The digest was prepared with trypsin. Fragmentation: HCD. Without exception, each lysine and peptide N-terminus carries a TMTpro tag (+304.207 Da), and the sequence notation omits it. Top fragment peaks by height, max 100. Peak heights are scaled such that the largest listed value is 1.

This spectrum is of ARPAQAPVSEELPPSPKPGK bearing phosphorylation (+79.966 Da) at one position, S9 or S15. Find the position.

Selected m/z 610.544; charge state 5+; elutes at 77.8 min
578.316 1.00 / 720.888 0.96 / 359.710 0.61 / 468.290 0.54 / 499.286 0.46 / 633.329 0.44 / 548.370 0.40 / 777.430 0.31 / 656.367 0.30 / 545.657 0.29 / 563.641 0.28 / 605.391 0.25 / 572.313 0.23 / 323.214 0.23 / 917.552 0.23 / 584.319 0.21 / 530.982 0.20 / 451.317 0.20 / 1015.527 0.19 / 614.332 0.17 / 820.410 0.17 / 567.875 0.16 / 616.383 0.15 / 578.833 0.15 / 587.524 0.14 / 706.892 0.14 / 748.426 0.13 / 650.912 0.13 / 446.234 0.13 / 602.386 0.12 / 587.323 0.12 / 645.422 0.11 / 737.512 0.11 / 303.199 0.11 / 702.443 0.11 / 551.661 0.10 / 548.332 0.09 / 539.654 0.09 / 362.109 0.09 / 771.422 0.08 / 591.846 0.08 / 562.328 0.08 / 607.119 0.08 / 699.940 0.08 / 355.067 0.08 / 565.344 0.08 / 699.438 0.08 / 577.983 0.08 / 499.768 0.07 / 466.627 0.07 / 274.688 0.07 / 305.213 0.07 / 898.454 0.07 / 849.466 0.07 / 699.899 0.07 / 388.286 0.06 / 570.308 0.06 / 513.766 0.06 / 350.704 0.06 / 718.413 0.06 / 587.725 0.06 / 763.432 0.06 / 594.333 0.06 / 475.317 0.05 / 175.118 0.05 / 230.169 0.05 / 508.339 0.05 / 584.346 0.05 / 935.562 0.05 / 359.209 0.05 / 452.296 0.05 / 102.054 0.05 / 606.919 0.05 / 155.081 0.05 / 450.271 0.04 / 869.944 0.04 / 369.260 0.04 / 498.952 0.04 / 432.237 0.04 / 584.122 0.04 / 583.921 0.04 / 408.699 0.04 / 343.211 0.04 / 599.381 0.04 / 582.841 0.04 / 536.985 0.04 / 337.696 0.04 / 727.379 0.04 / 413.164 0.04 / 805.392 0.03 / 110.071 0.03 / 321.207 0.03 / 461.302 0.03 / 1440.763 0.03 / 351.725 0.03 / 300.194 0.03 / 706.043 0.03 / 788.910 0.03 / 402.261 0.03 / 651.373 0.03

Looking at y8³⁺ at 499.286, b11²⁺ at 720.888 and b12²⁺ at 777.430, the match is with S15, not with S9. The location is S15: ARPAQAPVSEELPPS[Phospho]PKPGK.

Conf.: firm
Peak annotations:
E immonium: 102.05
y3²⁺: 303.20
cleaved tag: 305.21
int. PPS[Phospho]: 362.11
b6²⁺: 450.27
y1: 451.32
y8³⁺: 499.29
y2: 508.34
y9³⁺: 536.99
b8²⁺: 548.33
y5²⁺: 567.88
b9-H2O²⁺: 582.84
b9²⁺: 591.85
y6-H3PO4²⁺: 602.39
y3: 605.39
y7-H3PO4²⁺: 650.91
y6²⁺: 651.37
b10²⁺: 656.37
y8-H3PO4²⁺: 699.44
y7²⁺: 699.90
y8-H3PO4²⁺ iso1: 699.94
b11²⁺: 720.89
y8²⁺: 748.43
b12²⁺: 777.43
b11: 1440.76